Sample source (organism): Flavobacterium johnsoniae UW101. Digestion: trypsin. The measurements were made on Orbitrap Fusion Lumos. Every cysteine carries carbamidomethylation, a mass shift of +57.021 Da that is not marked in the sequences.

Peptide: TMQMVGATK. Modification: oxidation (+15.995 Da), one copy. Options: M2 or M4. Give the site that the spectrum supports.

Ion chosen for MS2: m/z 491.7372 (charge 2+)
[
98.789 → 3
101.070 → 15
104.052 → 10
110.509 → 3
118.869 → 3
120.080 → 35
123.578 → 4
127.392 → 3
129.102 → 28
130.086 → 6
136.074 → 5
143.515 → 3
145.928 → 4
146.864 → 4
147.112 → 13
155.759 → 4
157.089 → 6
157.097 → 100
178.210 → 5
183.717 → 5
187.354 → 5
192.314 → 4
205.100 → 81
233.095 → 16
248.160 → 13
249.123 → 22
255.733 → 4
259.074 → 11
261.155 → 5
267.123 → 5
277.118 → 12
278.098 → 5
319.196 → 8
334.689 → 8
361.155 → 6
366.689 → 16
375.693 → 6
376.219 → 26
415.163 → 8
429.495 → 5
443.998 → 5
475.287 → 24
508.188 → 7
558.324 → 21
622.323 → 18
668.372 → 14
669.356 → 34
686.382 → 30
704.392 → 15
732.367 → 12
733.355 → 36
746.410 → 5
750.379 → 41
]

For b(2) at 233.095, y(6) at 622.323 and y(7) at 750.379, M4 gives a match and placement on M2 gives none. Localized to M4: TMQM(+15.99)VGATK.

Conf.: secure
Matched peaks:
mz,ion
147.112,y(1)
248.160,y(2)
319.196,y(3)
376.219,y(4)
475.287,y(5)
622.323,y(6)
750.379,y(7)
375.693,y(7)^2
233.095,b(2)
361.155,b(3)
508.188,b(4)
129.102,y(1)-H2O
130.086,y(1)-NH3
558.324,y(6)-CH4SO
686.382,y(7)-CH4SO
732.367,y(7)-H2O
733.355,y(7)-NH3
366.689,y(7)-H2O^2
205.100,a(2)
157.097,int. VG
101.070,imm(Q)
104.052,imm(M)